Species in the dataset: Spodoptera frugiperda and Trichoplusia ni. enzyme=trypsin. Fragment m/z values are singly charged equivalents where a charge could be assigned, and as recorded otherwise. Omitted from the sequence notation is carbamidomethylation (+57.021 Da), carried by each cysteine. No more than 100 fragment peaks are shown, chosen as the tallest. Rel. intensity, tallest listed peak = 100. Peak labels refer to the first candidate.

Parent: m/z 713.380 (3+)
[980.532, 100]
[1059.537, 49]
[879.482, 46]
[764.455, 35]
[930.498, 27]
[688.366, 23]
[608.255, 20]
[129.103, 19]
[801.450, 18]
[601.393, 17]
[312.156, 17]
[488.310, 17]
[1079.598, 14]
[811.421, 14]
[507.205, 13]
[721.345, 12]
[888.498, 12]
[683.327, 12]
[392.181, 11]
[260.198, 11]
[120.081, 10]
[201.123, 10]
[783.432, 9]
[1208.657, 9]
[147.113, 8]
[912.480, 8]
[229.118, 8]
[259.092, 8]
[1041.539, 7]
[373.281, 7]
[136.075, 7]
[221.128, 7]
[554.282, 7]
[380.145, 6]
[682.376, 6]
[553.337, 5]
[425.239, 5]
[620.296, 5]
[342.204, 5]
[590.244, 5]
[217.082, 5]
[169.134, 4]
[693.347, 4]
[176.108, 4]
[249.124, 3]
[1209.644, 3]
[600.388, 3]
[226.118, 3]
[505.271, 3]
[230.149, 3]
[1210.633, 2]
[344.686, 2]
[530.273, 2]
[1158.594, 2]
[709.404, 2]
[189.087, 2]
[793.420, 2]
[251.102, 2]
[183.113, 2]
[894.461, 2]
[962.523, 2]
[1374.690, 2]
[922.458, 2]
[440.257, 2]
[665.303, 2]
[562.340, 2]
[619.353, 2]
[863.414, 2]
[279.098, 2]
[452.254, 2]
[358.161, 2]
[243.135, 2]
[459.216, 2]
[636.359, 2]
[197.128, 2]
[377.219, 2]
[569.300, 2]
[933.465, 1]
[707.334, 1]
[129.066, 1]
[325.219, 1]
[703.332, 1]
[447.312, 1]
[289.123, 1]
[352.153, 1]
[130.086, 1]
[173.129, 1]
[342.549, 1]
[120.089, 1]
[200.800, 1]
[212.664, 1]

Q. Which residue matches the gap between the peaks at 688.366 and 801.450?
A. For a gap of 113.084, the match is leucine or isoleucine (L/I), with residue mass 113.084.

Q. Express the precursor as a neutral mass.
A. First m/z − 1.00728, then × 3: 2137.118 Da.

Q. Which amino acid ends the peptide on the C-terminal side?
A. Lysine (K).

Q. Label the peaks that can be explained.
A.
147.11  y1 +K
260.20  y2 +I
373.28  y3 +I
488.31  y4 +D
601.39  y5 +L
764.46  y6 +Y
879.48  y7 +D
980.53  y8 +T
1079.60  y9 +V
1208.66  y10 +E
249.12  b2 +FT
377.22  b3 +K
688.37  b6 +PVD
344.69  b6^2
801.45  b7 +L
930.50  b8 +E
1059.54  b9 +E
530.27  b9^2
1158.59  b10 +V
1374.69  b12 +TD
129.10  y1-H2O
130.09  y1-NH3
962.52  y8-H2O
783.43  b7-H2O
912.48  b8-H2O
1041.54  b9-H2O
221.13  a2
169.13  internal-PV-CO
173.13  internal-VT-CO
183.11  internal-VT-H2O
189.09  internal-TD-CO
197.13  internal-PV
201.12  internal-VT
217.08  internal-TD
229.12  internal-DL
230.15  internal-TK
243.14  internal-LE
251.10  internal-DY-CO
259.09  internal-EE
279.10  internal-DY
312.16  internal-PVD
342.20  internal-LDI
358.16  internal-DLE
380.15  internal-TDY
392.18  internal-DYL
425.24  internal-PVDL
505.27  internal-YLDI
554.28  internal-PVDLE
683.33  internal-PVDLEE
120.08  imm. F
136.08  imm. Y

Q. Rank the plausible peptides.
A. FTKPVDLEEVTDYLDIIK
Estimated confidence: very high

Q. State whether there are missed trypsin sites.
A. No site was missed.